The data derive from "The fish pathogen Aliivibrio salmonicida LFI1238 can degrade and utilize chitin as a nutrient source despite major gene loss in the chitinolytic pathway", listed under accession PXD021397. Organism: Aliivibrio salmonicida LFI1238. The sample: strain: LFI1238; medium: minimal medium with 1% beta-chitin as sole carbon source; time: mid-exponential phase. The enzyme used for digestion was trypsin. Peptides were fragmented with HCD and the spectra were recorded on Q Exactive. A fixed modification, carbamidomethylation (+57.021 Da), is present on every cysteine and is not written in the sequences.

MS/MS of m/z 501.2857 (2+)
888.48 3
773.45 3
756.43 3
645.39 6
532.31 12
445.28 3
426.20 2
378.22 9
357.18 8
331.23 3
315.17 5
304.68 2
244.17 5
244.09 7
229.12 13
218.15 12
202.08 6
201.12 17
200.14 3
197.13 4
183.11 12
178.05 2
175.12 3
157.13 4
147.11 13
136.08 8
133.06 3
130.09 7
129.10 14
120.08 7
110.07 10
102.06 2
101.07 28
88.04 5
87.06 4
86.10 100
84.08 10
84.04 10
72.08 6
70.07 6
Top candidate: LDQLSNIAK (0.99)
Elemental formula: C43H76N12O15; Calculated mass: 1000.5553 Da; Mass error: +1.5 ppm; Explained intensity: 80%; Bonds covered: 8 of 8; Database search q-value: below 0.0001; Protein match: Alpha-1,4 glucan phosphorylase (malP, B6EQ29); Location: 499-507; Protein's organism: Aliivibrio salmonicida; Neutral mass: 1000.557 Da; Order not fixed by the main ion series: none
Ions assigned:
147.11 → y1
218.15 → y2
331.23 → y3
445.28 → y4
532.31 → y5
645.39 → y6
773.45 → y7
888.48 → y8
229.12 → b2
357.18 → b3
129.10 → y1-H2O
130.09 → y1-NH3
200.14 → y2-H2O
756.43 → y7-NH3
378.22 → y7-H2O^2+
201.12 → a2
202.08 → int. SN
244.09 → int. DQ
315.17 → int. LSN
84.04 → Imm-Q-NH3
84.08 → Imm-K-NH3
86.10 → Imm-L/I
87.06 → Imm-N
88.04 → Imm-D
101.07 → Imm-Q